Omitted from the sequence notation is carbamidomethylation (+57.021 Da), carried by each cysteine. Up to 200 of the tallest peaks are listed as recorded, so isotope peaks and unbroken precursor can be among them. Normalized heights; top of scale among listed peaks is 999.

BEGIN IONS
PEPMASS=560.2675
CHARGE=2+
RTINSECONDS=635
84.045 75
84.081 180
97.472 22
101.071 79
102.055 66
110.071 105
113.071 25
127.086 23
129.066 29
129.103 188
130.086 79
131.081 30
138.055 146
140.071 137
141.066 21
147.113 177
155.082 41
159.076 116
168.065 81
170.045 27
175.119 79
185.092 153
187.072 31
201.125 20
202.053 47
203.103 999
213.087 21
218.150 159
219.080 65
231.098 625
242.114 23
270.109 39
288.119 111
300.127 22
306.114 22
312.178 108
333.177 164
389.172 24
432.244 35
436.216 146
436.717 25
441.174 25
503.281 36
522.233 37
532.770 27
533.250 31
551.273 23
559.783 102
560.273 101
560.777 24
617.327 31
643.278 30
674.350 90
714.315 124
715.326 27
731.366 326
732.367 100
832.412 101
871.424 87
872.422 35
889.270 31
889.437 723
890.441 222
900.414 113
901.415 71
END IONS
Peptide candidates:
* TEGTGGNAVDAK (prob. 0.99)
Modifications: none; Formula: C44H74N14O20; Calculated monoisotopic mass: 1118.5204 Da; Precursor error: +0.1 ppm; Intensity explained: 72%; Neutral mass: 1118.520 Da
Peak identities: 84.045: imm. E-H2O | 84.081: imm. K-NH3 | 102.055: imm. E | 129.103: y1-H2O | 130.086: y1-NH3 | 131.081: int. GT-CO | 141.066: int. GT-H2O | 147.113: y1 | 159.076: int. GT | 187.072: int. EG | 201.125: y2-NH3 | 203.103: a2 | 213.087: b2-H2O | 218.150: y2 | 231.098: b2 | 270.109: b3-H2O | 288.119: b3 | 333.177: y3 | 389.172: b4 | 432.244: y4 | 436.216: y10-H2O(2+) | 436.717: y10-H2O(2+)+i | 503.281: y5 | 617.327: y6 | 674.350: y7 | 731.366: y8 | 732.367: y8+i | 832.412: y9 | 871.424: y10-H2O | 872.422: y10-H2O+i | 889.437: y10 | 890.441: y10+i

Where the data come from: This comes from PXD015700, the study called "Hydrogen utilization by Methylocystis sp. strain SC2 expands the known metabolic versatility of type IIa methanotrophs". Sample origin: Methylocystis hydrogenophila. Sample conditions: strain: SC2; material: cells. The protease used was trypsin. Spectra from Q Exactive.